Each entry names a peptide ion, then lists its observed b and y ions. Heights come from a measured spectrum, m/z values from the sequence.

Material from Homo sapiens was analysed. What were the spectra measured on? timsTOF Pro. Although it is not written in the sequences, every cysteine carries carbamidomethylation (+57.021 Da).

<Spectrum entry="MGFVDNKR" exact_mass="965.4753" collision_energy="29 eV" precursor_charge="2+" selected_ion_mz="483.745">
<masses>336.138 417.257 532.284 631.352 664.276 778.421 835.442</masses>
<heights>54.8 65.1 64.4 100.0 39.7 31.5 53.4</heights>
<annotation>"b3" "y3" "y4" "y5" "b6" "y6" "y7"</annotation>
</Spectrum>

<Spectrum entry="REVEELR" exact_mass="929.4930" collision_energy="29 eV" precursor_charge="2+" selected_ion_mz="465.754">
<masses>288.203 385.219 417.246 514.262 546.288 645.357 756.389 774.399</masses>
<heights>79.2 20.4 36.0 55.5 45.5 27.5 79.2 100.0</heights>
<annotation>"y2" "b3" "y3" "b4" "y4" "y5" "b6" "y6"</annotation>
</Spectrum>

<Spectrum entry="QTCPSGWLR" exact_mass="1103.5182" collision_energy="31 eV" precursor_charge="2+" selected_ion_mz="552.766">
<masses>531.304 618.336 631.250 715.389 817.330 875.419 976.467</masses>
<heights>71.9 35.0 100.0 61.9 47.5 29.4 26.2</heights>
<annotation>"y4" "y5" "b6" "y6" "b7" "y7" "y8"</annotation>
</Spectrum>

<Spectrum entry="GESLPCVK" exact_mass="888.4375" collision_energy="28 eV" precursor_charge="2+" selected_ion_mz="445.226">
<masses>246.181 406.212 503.265 616.349 703.381 743.339</masses>
<heights>41.5 57.9 100.0 31.2 31.7 45.9</heights>
<annotation>"y2" "y3" "y4" "y5" "y6" "b7"</annotation>
</Spectrum>

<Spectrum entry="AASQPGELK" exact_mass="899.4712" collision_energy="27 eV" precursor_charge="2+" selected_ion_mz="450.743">
<masses>260.197 389.239 446.261 543.314 754.373 758.404 829.441</masses>
<heights>55.0 32.2 50.5 100.0 43.3 47.2 52.2</heights>
<annotation>"y2" "y3" "y4" "y5" "b8" "y7" "y8"</annotation>
</Spectrum>

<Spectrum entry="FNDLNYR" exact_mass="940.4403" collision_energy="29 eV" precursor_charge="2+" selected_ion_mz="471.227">
<masses>377.146 452.225 565.309 680.336 767.336 794.379</masses>
<heights>43.1 71.2 67.5 100.0 37.5 40.0</heights>
<annotation>"b3" "y3" "y4" "y5" "b6" "y6"</annotation>
</Spectrum>